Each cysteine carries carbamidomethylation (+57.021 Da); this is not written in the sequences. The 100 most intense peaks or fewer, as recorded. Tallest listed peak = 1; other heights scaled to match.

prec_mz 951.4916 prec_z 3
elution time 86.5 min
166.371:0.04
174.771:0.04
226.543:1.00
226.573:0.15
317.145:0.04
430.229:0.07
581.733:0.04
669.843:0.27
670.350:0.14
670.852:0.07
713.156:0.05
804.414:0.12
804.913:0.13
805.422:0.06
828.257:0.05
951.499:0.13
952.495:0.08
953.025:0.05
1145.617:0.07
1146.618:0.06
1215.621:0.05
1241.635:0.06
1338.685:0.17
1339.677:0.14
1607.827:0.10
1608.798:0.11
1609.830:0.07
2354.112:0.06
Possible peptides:
1) TSQLNQEFAILPTAPPHSEGGIFELR [0.60]
Observed mass: 2851.453 Da
Fragment ions:
- 669.843: y12++
- 1338.685: y12
- 670.350: y12++ iso1
- 1339.677: y12 iso1
- 951.499: precursor+++
- 804.913: y15++ iso1
- 804.414: y15++
- 1607.827: y15
- 430.229: b4
- 670.852: y12++ iso2
- 1241.635: y11
- 805.422: y15++ iso2
- 317.145: b3

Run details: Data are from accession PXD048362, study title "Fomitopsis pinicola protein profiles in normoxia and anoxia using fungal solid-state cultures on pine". Taxonomy: Fomitopsis pinicola. Cleavage enzyme: trypsin. Instrument used: Orbitrap Exploris 480.